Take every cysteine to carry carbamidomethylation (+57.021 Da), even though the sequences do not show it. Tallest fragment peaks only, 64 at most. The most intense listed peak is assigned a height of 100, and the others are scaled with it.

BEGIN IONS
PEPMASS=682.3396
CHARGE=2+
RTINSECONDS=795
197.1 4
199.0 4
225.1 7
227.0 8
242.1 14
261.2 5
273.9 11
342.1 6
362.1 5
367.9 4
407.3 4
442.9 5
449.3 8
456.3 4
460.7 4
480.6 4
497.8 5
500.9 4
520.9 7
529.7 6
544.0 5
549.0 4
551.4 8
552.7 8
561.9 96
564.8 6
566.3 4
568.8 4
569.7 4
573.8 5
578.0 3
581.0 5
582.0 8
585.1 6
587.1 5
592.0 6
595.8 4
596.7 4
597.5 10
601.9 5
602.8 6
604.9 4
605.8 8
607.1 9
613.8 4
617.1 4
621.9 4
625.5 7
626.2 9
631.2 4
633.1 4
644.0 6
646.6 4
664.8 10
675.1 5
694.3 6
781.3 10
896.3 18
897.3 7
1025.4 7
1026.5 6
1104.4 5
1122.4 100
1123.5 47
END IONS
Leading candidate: IKPEN[Deamidated]SSSASTGGK [high]
Error: +1.4 ppm | Explained intensity: 60% | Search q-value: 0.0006 | Protein match: Cytospin-A (SPECC1L, Q69YQ0) | Location: 26-39 | Measured neutral mass: 1362.665 Da | Residues whose order the peaks leave open: S8-A9, G12-K14
Matched peaks:
261.2  y3+ +GGK
362.1  y4+ +T
449.3  y5+ +S
607.1  y7+ +SA
694.3  y8+ +S
781.3  y9+ +S
896.3  y10+ +N[Deamidated]
1025.4  y11+ +E
1122.4  y12+ +P
561.9  y12++
626.2  y13++ +K
242.1  b2+ +IK
1104.4  y12-H2O+
225.1  b2-NH3+
566.3  b5-NH3+
552.7  y12-H2O++ or b11++
1026.5  y11+ M+1
1123.5  y12+ M+1

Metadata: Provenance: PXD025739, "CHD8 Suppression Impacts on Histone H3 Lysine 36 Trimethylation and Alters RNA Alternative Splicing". The sample analysed here came from Homo sapiens. Recorded for this sample: strain: iPSC-derived neural progenitor line GM8330-8; material: nuclear fraction; treatment: CHD8 immunoprecipitation (antibody NB100-60417, N-terminal); extract: co-immunoprecipitate, in-gel trypsin digest. For digestion, trypsin was used. Measured on Orbitrap Fusion (HCD). Fragment m/z values are accurate only to about 0.5.